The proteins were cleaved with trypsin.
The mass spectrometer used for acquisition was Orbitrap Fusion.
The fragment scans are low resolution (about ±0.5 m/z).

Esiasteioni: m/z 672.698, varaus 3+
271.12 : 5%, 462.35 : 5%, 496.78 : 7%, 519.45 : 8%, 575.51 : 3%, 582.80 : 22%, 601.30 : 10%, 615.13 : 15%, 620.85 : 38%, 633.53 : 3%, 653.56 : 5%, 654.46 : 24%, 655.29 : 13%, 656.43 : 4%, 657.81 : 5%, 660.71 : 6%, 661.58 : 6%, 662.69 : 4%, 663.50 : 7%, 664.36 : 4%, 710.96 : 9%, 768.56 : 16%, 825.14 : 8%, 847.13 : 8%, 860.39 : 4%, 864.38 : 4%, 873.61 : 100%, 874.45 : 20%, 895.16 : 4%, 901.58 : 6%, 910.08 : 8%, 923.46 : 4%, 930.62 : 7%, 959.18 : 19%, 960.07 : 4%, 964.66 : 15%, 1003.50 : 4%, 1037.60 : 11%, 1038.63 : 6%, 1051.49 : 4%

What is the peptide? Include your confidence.
VGNPLDDGVLIGPLHTPSSK (confidence 0.99)

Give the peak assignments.
271.12,b(3)
462.35,y(9)++
519.45,y(5)
575.51,y(11)++
582.80,y(17)+++
620.85,y(18)+++
653.56,y(13)++
710.96,y(14)++
768.56,b(8) or y(15)++
825.14,y(16)++
873.61,y(17)++
923.46,y(9)
930.62,y(18)++
959.18,y(19)++

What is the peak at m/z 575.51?
The ion observed at m/z 575.51 is y(11)++. It represents the last 11 residues (LIGPLHTPSSK), charge 2+.